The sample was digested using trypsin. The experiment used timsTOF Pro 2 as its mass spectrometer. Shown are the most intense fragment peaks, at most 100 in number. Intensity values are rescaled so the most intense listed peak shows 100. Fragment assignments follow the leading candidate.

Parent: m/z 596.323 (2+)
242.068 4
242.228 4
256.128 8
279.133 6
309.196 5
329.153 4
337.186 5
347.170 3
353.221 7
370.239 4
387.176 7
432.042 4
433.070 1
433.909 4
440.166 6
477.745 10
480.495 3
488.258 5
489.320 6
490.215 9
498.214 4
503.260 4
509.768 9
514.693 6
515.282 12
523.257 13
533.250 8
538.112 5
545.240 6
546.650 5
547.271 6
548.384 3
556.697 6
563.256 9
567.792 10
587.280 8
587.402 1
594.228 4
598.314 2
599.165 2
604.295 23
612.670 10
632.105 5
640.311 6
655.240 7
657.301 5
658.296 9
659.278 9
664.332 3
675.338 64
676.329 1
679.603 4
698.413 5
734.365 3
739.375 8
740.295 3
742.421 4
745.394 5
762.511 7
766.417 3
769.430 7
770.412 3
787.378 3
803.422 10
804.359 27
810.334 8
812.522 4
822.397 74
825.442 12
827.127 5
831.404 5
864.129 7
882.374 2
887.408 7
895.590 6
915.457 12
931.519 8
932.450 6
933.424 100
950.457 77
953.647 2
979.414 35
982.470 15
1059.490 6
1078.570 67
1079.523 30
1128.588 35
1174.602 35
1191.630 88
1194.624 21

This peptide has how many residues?
The peptide has 10 residues.

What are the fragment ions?
347.170 is QFA internal | 353.221 is b3-NH3 | 370.239 is b3 | 533.250 is y4 | 604.295 is y5 | 658.296 is y6-NH3 | 675.338 is y6 | 769.430 is b7-H2O | 770.412 is b7-NH3 | 822.397 is y7 | 932.450 is y8-H2O | 933.424 is y8-NH3 | 950.457 is y8 | 1078.570 is y9 | 1191.630 is precursor

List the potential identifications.
IKQFAAQEEK
Estimated probability: 99%
Alternatives: none

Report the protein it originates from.
STE20-like serine/threonine-protein kinase (SLK, Q9H2G2), residues 1105 to 1114.

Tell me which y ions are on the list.
y4, y5, y6, y7, y8 and y9.

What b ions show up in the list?
b3.